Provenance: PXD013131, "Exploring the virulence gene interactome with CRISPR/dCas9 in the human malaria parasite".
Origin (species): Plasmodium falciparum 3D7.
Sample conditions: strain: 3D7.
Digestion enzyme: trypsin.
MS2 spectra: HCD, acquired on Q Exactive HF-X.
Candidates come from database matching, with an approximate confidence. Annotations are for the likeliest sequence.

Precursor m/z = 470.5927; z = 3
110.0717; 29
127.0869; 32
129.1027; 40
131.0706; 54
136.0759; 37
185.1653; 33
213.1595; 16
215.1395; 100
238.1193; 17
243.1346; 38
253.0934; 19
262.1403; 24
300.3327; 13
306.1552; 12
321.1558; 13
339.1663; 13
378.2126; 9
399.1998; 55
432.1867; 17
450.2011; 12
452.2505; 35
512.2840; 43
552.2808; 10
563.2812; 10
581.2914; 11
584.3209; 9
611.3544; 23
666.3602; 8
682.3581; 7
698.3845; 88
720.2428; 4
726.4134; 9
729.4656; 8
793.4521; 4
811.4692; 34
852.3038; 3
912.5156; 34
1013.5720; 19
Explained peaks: 110.0717 -> imm. H, 129.1027 -> y1-H2O, 185.1653 -> VL-CO internal, 213.1595 -> VL internal, 215.1395 -> a2, 243.1346 -> b2, 253.0934 -> HD internal, 262.1403 -> y2, 399.1998 -> y3, 512.2840 -> y4, 581.2914 -> b6-H2O, 584.3209 -> y11 2+, 611.3544 -> y5, 698.3845 -> y6, 793.4521 -> y7-H2O, 811.4692 -> y7, 912.5156 -> y8, 1013.5720 -> y9
Plausible peptides:
* LEGPTTLSVLHDK | 0.99
Share of listed intensity explained: 66%; Bond coverage: 9 of 12; From protein: Polyadenylate-binding protein-interacting protein 1, putative (PF3D7_1107300, Q8IIS9); Protein positions: 2925-2937; Taxon: Plasmodium falciparum; Observed mass: 1408.756 Da; Residues whose order the peaks leave open: L1-E2, G3-P4, D12-K13